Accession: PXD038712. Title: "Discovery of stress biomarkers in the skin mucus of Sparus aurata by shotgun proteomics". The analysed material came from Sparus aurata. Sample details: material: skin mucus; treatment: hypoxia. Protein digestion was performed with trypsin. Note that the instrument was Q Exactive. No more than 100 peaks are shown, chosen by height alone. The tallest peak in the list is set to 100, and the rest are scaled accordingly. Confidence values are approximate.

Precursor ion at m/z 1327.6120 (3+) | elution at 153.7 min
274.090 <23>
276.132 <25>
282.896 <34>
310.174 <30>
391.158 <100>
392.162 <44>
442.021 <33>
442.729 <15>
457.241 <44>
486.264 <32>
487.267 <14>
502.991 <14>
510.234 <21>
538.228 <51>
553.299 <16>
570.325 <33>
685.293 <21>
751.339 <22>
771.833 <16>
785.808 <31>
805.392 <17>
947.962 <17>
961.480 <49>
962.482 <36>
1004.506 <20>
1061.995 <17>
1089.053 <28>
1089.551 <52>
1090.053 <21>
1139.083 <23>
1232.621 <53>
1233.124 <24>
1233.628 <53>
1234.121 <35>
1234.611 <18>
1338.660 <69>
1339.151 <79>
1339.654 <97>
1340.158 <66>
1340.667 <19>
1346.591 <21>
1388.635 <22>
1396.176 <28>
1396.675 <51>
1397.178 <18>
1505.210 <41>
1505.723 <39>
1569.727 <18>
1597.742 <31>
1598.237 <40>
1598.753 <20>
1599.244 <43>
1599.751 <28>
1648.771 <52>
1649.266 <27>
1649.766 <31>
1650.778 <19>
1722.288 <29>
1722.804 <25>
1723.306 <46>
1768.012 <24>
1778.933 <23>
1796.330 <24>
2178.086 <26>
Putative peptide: DFQFFTGESMNPDGMVGLLN(deam)FREDGITPYMLFYK
Conf.: 0.70
Alternative assignments: DFQFFTGESMN(deam)PDGMVGLLNFREDGITPYMLFYK, 0.05
Positional isomers that this scan does not fully resolve.
Fragment assignments (first sequence): 391.16 b3; 1233.63 y10 M+1; 1232.62 y10; 1648.77 y29++; 1089.55 y18++; 538.23 b4; 1396.68 y24++ M+1; 961.48 y7; 1723.31 y30++ M+2; 392.16 internal PYM; 457.24 y3; 1505.21 y26++; 1505.72 y26++ M+1; 962.48 y7 M+1; 570.33 y4; 1649.77 y29++ M+2; 310.17 y2; 1722.29 y30++; 1396.18 y24++; 1649.27 y29++ M+1; 2178.09 y18; 1722.80 y30++ M+1; 276.13 internal FQ; 1139.08 y19++; 510.23 a4; 1090.05 y18++ M+1; 685.29 b5; 1004.51 y16++; 1397.18 y24++ M+2; 1569.73 y27++; 947.96 y15++; 553.30 y4-NH3